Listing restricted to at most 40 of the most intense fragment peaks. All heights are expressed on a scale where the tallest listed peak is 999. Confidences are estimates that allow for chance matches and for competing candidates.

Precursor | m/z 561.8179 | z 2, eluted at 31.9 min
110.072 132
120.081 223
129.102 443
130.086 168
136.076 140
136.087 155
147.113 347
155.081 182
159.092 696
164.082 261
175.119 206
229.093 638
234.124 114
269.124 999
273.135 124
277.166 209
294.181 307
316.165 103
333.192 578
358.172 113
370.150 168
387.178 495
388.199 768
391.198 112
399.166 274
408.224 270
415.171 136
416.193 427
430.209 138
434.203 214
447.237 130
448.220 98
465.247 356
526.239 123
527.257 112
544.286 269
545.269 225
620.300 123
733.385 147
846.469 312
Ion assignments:
| m/z | ion |
|---|---|
| 175.119 | y1+ +R |
| 620.300 | y6+ |
| 733.385 | y7+ +I |
| 846.469 | y8+ +L |
| 164.082 | b1+ +(+26)-H |
| 277.166 | b2+ +L |
| 545.269 | y5-H2O+ |
| 273.135 | y5-H2O++ |
| 136.087 | a1+ |
| 110.072 | imm(H) |
Assignment: (+26)-HLLIGVSSDR
How sure: moderate, 80%
Also possible: none found
Observed mass: 1121.621 Da

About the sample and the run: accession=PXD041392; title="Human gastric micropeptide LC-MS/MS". This sample is of Homo sapiens origin. The protease used was trypsin. Spectra from Orbitrap Fusion Lumos, fragmentation method HCD.